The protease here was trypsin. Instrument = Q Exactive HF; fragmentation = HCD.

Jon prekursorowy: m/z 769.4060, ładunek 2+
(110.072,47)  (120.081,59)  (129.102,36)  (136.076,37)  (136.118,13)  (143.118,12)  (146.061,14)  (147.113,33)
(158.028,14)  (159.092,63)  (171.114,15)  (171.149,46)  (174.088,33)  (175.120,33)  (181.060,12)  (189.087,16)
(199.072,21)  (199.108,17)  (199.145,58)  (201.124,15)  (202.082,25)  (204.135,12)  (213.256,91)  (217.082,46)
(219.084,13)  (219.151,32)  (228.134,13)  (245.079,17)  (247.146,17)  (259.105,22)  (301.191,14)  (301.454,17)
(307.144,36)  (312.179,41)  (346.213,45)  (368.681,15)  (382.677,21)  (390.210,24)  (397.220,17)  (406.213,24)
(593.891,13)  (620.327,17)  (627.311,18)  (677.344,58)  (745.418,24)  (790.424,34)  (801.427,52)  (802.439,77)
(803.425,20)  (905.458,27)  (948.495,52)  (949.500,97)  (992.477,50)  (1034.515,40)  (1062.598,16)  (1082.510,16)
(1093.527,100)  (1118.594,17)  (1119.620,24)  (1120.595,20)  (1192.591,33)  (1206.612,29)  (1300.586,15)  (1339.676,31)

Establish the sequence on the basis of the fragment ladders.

Precursor m/z 769.4060 at 2+ works out to 1536.797 Da neutral mass.

y series | from C-terminus | start H2O + H+ (19.018):
y1 175.120: +156.102 = R
y3 390.210: +215.090 = a gap that fits N + T, or Q + S (order open)
y5 620.327: +230.117 = a gap that fits M + V (order open)
y6 677.344: +57.017 = G
y7 790.424: +113.080 = L/I
y8 905.458: +115.034 = D
y9 992.477: +87.019 = S
y10 1093.527: +101.050 = T
y11 1192.591: +99.064 = V
y12 1339.676: +147.085 = F
Remainder from the last y ion to MH+: 198.13 = perhaps V + V

For the b series, read from the N-terminus and start from a proton (1.007):
b2 199.145: +198.138 = perhaps V + V
b3 346.213: +147.068 = F

Partial sequence: [gap 198.138]FVTSDLG[gap 230.117][gap 215.090]R. L is written for L/I.

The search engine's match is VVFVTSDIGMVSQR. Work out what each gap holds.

Gap 198.138 -> VV (198.137)
Gap 230.117 -> MV (230.109)
Gap 215.090 -> SQ (215.091)
Its calculated mass is 1536.797 Da, and the precursor gives 1536.797.

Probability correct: 0.99
Identified fragments: y10 (1093.527), immonium F (120.081), b2 (199.145), y6 (677.344), y9 (992.477), a2 (171.149), b3 (346.213), y7 (790.424), y1 (175.120), y11 (1192.591), y12 (1339.676), y8 (905.458), y3 (390.210), y5 (620.327)